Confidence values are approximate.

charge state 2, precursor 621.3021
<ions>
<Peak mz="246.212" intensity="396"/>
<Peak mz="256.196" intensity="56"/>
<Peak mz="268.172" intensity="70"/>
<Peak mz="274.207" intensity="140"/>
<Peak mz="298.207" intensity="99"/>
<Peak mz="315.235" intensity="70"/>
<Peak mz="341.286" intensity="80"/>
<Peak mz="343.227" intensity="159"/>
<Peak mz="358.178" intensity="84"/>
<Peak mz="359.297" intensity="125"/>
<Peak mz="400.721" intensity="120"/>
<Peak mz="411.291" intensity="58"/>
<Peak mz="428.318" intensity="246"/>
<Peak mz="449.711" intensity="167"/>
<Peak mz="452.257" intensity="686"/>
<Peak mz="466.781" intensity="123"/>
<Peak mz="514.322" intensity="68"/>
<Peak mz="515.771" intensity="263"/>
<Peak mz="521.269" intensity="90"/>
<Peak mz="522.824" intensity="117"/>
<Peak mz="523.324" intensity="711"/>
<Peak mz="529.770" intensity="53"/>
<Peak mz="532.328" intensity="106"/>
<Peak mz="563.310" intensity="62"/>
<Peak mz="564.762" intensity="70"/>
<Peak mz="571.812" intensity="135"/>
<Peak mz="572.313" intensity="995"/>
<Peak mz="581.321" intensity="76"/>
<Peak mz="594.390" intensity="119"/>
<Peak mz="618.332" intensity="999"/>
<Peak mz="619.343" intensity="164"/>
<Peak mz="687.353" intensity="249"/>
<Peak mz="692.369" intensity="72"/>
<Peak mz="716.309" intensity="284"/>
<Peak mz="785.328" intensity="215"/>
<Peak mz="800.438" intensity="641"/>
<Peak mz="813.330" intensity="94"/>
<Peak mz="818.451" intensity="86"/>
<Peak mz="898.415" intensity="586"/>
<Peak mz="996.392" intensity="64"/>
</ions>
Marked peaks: 246.21: b2, 268.17: y2, 341.29: b3-H2O, 359.30: b3, 428.32: b4-H3PO4, 449.71: y8-H3PO4++, 452.26: y4, 515.77: y9-H3PO4++, 564.76: y9++, 572.31: parent-H3PO4++, 618.33: y6-H3PO4, 692.37: b6-H3PO4, 716.31: y6, 785.33: y7-H3PO4, 898.42: y8-H3PO4, 996.39: y8
Peptide: LK(+4)LS(ph)PS(ph)PSSR(+6)
Confidence: almost certain, 99%
Explained intensity: 59%
Cleavages seen: 6 of 9
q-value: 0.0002

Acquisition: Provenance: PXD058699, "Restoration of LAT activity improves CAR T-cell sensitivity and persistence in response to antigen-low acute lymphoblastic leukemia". The sample originates from Homo sapiens. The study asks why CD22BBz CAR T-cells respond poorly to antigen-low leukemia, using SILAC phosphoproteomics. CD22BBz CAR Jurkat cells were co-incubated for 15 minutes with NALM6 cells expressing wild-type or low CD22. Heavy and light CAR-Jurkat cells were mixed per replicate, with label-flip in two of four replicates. Experimental condition: strain: Jurkat (CD22BBz CAR clone) co-incubated with NALM6; material: cells; time: 15 min co-incubation; extract: phosphopeptides (TiO2 and Fe-NTA enrichment); fraction: high pH fraction 11. Digestion: trypsin. Instrument and fragmentation method: Q Exactive HF-X, HCD.